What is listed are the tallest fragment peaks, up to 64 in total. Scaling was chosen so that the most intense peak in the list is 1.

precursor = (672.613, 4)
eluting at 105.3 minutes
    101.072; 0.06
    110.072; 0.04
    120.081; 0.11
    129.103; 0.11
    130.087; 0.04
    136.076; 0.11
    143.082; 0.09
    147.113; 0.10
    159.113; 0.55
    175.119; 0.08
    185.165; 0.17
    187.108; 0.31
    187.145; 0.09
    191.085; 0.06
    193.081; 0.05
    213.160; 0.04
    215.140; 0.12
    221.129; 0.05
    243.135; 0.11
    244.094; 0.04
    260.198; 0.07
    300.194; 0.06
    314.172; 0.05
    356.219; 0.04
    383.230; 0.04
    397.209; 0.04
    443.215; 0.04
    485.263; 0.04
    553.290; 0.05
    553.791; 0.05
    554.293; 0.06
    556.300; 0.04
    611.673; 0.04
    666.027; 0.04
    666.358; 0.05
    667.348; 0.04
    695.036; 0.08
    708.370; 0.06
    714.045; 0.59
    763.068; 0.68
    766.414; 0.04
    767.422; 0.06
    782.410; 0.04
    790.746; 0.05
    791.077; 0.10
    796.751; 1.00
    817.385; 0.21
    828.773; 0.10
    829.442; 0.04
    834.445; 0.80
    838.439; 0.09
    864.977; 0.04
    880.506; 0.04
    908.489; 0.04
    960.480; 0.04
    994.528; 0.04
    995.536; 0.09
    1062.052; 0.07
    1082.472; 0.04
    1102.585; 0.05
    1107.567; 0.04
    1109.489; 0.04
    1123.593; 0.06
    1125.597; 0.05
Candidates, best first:
1) SVITFGSYSPRIAAVGSRPIHC(+57.02)GVR (highly likely)
Mods: carbamidomethylation on C22; Molecular formula: C118H191N37O33S; Calculated monoisotopic mass: 2686.4126 Da; Cleavages seen: 10 of 24; Protein match: Keratin, type II cuticular Hb4 (KRT84, Q9NSB2); Protein's organism: Homo sapiens; Neutral mass: 2686.423 Da; Order not fixed by the main ion series: S1-V2, S9-S17, P19-V24
Annotation:
- y22+++, 796.751
- y23+++, 834.445
- y21+++, 763.068
- y20+++, 714.045
- a2, 159.113
- b2, 187.108
- int VI-CO, 185.165
- int IT, 215.140
- imm(Y), 136.076
- imm(F), 120.081
- int AA, 143.082
- y7, 838.439
- int IT-CO, 187.145
- y19+++, 695.036
- y1, 175.119
- y20-NH3++, 1062.052
- b3, 300.194
- y18+++ 13C, 666.358
- int VI, 213.160
- y17+++, 611.673
- y16-NH3++, 864.977
- y8, 994.528
- b4-H2O, 383.230
- imm(H), 110.072
- y17-NH3++, 908.489
- y18+++, 666.027
- b15-H2O++, 766.414

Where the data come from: Organism: Homo sapiens. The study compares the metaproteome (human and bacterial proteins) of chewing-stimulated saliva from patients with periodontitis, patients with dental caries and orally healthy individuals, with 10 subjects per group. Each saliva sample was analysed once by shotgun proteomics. Sample conditions: material: stimulated saliva; extract: LysC and trypsin digest; method: nano-LC C18 reversed phase, Q Exactive HF, top12 DDA HCD. The proteins had been digested by trypsin. Precursor fragmentation: HCD.